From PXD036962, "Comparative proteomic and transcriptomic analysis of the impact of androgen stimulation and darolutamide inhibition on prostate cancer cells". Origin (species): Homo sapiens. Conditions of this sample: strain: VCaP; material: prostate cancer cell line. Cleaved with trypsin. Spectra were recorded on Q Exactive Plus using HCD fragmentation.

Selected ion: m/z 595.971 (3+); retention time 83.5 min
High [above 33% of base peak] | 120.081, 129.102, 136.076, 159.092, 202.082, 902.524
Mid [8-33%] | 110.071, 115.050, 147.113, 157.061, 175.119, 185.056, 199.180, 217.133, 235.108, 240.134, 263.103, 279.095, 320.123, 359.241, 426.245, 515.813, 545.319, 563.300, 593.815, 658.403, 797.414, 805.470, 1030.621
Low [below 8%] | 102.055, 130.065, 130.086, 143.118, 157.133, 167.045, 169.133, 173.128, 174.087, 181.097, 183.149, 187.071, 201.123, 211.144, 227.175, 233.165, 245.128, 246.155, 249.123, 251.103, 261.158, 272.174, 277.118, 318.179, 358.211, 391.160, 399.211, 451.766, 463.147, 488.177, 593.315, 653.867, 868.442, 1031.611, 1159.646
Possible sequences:
1. (fo)-SADWLGLFAPHHGPPR	35%
Ion assignments: 110.071 = immonium H, 120.081 = immonium F, 159.092 = immonium W, 175.119 = y1, 187.071 = b2, 272.174 = y2, 318.179 = internal-GLF, 399.211 = y7(2+), 426.245 = y4, 488.177 = b4, 563.300 = y5, 593.315 = y11(2+), 593.815 = y11(2+) 13C, 797.414 = y7, 868.442 = y8